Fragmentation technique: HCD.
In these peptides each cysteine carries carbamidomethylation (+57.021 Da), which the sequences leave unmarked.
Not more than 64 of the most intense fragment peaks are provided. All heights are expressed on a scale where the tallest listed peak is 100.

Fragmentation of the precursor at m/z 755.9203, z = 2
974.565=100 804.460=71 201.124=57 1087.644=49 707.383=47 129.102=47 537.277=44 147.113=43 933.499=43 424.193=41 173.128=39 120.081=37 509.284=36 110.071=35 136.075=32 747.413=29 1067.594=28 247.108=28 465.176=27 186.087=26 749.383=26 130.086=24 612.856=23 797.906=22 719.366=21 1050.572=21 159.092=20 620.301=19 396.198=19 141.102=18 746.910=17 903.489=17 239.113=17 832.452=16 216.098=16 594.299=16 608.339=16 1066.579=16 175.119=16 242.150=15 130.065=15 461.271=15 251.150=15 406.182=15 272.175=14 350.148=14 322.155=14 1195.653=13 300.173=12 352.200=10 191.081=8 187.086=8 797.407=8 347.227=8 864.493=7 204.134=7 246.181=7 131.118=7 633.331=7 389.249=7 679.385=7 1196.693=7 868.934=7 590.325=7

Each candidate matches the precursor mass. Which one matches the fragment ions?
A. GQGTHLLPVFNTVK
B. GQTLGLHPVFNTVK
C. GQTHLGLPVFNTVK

C, peptide GQTHLGLPVFNTVK.

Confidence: 0.99
Labelled peaks: imm H at 110.071, imm F at 120.081, y1-H2O at 129.102, y1-NH3 at 130.086, y1 at 147.113, int TV-CO at 173.128, b2 at 186.087, int TV at 201.124, int NT at 216.098, int TH at 239.113, y2 at 246.181, int HL at 251.150, y3 at 347.227, int THL at 352.200, a4 at 396.198, b4-H2O at 406.182, b4 at 424.193, y4 at 461.271, a5 at 509.284, b5 at 537.277, y5-H2O at 590.325, b6 at 594.299, y5 at 608.339, y11(2+) at 612.856, b12(2+) at 633.331, a7 at 679.385, b7 at 707.383, precursor-H2O(2+) at 746.910, precursor-NH3(2+) at 747.413, y7 at 804.460, y9 at 974.565, b10 at 1050.572, y10 at 1087.644